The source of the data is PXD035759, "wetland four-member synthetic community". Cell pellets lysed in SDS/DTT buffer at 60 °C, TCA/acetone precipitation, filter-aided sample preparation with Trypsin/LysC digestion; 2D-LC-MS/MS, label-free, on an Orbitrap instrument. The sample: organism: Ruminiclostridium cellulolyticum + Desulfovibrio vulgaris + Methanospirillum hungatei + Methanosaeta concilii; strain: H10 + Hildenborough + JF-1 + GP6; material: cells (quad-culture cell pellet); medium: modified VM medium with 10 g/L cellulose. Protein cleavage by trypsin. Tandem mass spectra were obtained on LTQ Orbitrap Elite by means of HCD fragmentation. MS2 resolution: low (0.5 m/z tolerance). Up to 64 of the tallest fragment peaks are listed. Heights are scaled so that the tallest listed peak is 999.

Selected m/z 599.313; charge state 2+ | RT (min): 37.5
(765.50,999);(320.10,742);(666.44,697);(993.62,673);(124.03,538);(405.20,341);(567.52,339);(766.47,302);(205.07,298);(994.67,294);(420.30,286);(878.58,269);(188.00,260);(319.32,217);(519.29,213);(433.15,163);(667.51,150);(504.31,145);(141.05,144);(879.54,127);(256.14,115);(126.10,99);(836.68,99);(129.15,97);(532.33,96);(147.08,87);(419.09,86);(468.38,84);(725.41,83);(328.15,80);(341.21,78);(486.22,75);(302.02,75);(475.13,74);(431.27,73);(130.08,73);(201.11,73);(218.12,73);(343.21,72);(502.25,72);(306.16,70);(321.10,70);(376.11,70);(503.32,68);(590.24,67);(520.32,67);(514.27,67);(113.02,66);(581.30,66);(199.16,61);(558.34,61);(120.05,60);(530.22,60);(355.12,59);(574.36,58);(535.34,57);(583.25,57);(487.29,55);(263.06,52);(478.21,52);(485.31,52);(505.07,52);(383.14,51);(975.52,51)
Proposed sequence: GM[Oxidation]DIVFVTTAK (prob. 99%)
Mods: oxidation on M2
Molecular formula: C53H88N12O17S
Monoisotopic mass: 1196.6111 Da
Bond coverage: 9 of 10
Organism: Ruminiclostridium cellulolyticum
Precursor neutral mass: 1196.611 Da
Residues the ladder does not order: G1-M2
What each peak is: 120.05 [F immonium], 129.15 [y1-H2O], 147.08 [y1], 201.11 [y2-NH3], 205.07 [b2], 218.12 [y2], 319.32 [y3], 320.10 [b3], 405.20 [a4], 420.30 [y4], 433.15 [b4], 502.25 [y5-NH3], 504.31 [a5], 514.27 [b5-H2O], 519.29 [y5], 520.32 [y5 iso1], 532.33 [b5], 666.44 [y6], 667.51 [y6 iso1], 765.50 [y7], 766.47 [y7 iso1], 878.58 [y8], 975.52 [y9-H2O], 993.62 [y9], 994.67 [y9 iso1]